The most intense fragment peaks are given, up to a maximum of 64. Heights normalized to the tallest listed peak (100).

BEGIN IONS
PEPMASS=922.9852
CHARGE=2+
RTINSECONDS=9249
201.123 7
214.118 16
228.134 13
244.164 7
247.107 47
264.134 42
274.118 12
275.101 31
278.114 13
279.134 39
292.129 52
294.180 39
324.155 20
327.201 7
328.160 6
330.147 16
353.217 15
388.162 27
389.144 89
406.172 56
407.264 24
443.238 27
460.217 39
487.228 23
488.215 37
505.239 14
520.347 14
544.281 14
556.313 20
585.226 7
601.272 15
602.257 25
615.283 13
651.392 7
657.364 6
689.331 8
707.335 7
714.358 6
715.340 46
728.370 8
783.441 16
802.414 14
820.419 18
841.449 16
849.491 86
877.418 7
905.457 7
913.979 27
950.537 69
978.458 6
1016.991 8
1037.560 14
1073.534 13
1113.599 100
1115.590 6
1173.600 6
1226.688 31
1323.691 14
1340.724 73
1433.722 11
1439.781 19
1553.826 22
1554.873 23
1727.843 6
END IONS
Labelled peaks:
y2	294.180
y3	407.264
y4	520.347
y5	651.392
y7	849.491
y8	950.537
y9	1113.599
y10	1226.688
y11	1340.724
y12	1439.781
y13	1553.826
b2	292.129
b3	406.172
b4	505.239
y11-NH3	1323.691
b2-H2O	274.118
b2-NH3	275.101
b3-H2O	388.162
b3-NH3	389.144
b4-H2O	487.228
b4-NH3	488.215
b5-H2O	601.272
b5-NH3	602.257
b6-H2O	714.358
b6-NH3	715.340
b7-H2O	877.418
b8-H2O	978.458
a2	264.134
precursor-H2O++	913.979
NV internal	214.118
NL internal	228.134
YN internal	278.114
VNL internal	327.201
NVN internal	328.160
PTM internal	330.147
PTMLI internal	556.313
Call: QYNVNLYTPTMLIFK
Assignment confidence: secure, 99%
Mass error: +0.9 ppm
Backbone bonds with an ion: 11 of 14
Order taken from the database: Q1-Y2, P9-T10, F14-K15

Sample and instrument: Sample species: Mus musculus. Recorded for this sample: strain: Pkd1 flox/flox; Pax8rtTA; TetOCre; material: primary kidney cell culture; extract: anti-Anks3 immunoprecipitate, 75 kDa gel band. Cleavage enzyme: trypsin. Acquisition was done on Q Exactive Plus.